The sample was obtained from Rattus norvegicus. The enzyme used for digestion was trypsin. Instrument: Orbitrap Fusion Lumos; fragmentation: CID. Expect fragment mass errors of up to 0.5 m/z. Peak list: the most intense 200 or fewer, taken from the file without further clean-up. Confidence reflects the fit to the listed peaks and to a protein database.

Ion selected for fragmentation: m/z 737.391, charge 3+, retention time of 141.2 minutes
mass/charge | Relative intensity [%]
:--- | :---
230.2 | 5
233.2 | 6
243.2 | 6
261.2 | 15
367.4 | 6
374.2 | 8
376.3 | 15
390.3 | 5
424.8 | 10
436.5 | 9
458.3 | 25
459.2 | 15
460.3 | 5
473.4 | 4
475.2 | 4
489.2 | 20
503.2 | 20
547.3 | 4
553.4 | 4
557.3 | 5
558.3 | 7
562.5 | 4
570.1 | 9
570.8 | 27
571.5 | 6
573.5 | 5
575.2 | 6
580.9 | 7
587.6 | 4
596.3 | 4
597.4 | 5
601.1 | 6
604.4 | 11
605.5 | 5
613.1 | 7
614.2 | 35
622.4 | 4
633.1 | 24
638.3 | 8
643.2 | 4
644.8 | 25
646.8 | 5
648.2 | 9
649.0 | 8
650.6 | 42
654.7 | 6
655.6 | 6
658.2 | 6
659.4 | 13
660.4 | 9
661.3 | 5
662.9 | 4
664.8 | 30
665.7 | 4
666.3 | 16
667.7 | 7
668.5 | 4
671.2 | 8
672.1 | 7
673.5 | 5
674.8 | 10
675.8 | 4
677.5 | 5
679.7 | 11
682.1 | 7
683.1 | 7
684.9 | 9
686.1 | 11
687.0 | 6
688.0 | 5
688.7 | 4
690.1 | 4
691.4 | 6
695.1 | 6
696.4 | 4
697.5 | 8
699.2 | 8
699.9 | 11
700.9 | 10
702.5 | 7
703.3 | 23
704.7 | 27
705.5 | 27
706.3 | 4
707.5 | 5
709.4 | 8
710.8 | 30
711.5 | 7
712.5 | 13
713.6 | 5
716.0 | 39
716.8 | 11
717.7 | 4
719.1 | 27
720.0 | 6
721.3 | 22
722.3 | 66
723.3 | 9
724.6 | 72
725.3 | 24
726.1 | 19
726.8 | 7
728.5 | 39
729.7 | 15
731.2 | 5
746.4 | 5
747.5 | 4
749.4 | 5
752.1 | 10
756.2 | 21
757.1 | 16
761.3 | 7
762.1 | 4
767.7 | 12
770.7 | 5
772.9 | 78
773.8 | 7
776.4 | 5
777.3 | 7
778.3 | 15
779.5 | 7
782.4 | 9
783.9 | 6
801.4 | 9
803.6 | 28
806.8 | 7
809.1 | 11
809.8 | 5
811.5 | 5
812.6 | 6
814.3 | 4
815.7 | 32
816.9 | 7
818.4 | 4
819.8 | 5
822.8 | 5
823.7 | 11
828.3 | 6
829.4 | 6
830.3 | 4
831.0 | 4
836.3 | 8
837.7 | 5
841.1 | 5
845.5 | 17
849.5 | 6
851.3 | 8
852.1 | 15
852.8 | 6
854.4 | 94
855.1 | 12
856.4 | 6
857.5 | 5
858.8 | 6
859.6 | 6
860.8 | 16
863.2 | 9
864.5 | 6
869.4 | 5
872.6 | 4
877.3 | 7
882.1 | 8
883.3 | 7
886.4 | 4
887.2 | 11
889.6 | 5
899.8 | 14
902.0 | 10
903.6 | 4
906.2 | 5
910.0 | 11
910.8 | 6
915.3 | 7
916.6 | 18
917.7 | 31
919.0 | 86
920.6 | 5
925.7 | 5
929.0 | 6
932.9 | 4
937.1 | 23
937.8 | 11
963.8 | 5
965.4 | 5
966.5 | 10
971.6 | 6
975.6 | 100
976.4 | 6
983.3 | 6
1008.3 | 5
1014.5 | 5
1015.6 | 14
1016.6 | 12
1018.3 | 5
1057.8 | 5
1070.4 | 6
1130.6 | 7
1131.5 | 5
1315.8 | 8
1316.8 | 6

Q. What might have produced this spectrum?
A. {"LFLEYTDTSYEDK[TMT6plex]K[TMT6plex]": "99%"}

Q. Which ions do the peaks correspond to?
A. 376.3: y(1), 424.8: y(3) 2+, 614.2: y(6) 2+, 664.8: y(7) 2+, 722.3: y(8) 2+, 772.9: y(9) 2+, 854.4: y(10) 2+, 919.0: y(11) 2+, 975.6: y(12) 2+, 650.6: y(12) 3+, 699.9: y(13) 3+, 261.2: b(2), 374.2: b(3), 503.2: b(4), 666.3: b(5), 1070.4: b(9), 917.7: b(13) 2+

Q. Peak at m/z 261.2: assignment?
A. m/z 261.2 = b(2); the first 2 residues (LF), charge 1+.

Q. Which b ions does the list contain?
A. b2, b3, b4, b5, b9 and b13.

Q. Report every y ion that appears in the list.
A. y1, y3, y6, y7, y8, y9, y10, y11, y12 and y13.

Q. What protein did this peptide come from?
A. Glutathione S-transferase Mu 2 (Gstm2, P08010), residues 19 to 32 (other genes whose proteins hold it: 1).